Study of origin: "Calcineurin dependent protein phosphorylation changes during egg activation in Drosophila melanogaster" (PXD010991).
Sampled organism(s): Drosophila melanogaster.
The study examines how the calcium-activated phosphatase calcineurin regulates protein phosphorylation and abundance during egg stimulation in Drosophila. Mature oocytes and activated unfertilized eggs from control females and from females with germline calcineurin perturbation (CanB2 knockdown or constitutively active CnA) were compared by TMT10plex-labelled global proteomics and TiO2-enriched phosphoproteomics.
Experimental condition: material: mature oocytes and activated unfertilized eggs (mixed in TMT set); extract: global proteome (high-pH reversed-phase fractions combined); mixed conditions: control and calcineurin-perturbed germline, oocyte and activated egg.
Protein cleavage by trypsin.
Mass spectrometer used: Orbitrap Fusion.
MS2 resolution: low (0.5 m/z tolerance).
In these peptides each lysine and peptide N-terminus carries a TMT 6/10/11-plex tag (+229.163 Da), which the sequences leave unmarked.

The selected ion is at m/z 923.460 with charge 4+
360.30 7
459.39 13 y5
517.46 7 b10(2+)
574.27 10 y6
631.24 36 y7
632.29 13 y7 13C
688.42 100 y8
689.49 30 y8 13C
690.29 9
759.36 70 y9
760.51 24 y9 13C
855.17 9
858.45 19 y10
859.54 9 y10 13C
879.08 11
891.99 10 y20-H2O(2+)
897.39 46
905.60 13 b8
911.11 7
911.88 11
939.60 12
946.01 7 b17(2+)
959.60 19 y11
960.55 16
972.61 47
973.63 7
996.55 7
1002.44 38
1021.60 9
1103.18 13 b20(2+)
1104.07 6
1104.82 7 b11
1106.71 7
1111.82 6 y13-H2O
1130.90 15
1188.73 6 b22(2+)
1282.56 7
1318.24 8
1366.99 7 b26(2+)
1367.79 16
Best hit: SASSTGANAGAGEDGKADAQNGGEAVTVAGGDVGGAR, fairly high, 90%
PTMs: only the fixed ones
Elemental formula: C142[13C]8H246N46[15N]2O60
Calculated mass: 3689.7883 Da
Matched intensity: 59%
Backbone bonds with an ion: 13 of 36
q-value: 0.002
Taxon: Drosophila melanogaster
Precursor neutral mass: 3689.811 Da
Order taken from the database: S1-N8, A9-G10, G12-A17, D18-Q20, N21-G22, G23-V26, V33-R37